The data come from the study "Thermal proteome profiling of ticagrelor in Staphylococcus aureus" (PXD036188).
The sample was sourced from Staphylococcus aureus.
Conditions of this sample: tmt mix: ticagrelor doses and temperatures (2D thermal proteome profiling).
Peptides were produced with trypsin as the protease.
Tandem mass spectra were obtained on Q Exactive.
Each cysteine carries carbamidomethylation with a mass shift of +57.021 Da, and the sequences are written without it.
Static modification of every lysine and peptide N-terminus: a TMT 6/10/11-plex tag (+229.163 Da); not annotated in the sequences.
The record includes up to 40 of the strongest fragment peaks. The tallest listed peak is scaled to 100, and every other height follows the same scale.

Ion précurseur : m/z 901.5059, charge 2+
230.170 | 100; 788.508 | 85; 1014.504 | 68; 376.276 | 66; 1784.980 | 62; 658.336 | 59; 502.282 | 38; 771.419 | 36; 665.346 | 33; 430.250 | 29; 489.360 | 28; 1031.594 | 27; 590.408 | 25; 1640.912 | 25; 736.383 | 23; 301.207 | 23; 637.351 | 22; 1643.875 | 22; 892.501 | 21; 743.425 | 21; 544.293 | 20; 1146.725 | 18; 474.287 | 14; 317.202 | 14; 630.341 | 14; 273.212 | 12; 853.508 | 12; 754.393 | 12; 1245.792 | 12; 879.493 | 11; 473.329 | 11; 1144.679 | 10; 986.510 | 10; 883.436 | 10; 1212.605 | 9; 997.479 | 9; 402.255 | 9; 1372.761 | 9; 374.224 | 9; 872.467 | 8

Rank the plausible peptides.
1. AENNIENPTTLK - 99%

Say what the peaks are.
y1 at 376.276, y2 at 489.360, y3 at 590.408, y5 at 788.508, y7 at 1031.594, y8 at 1144.679, y10 at 1372.761, b1 at 301.207, b2 at 430.250, b3 at 544.293, b4 at 658.336, b5 at 771.419, b7 at 1014.504, b9 at 1212.605, b5-NH3 at 754.393, b6-NH3 at 883.436, b7-NH3 at 997.479, a1 at 273.212, a2 at 402.255, a4 at 630.341, a5 at 743.425, a7 at 986.510, p-H2O++ at 892.501, whole tag at 230.170

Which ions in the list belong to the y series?
y1, y2, y3, y5, y7, y8 and y10.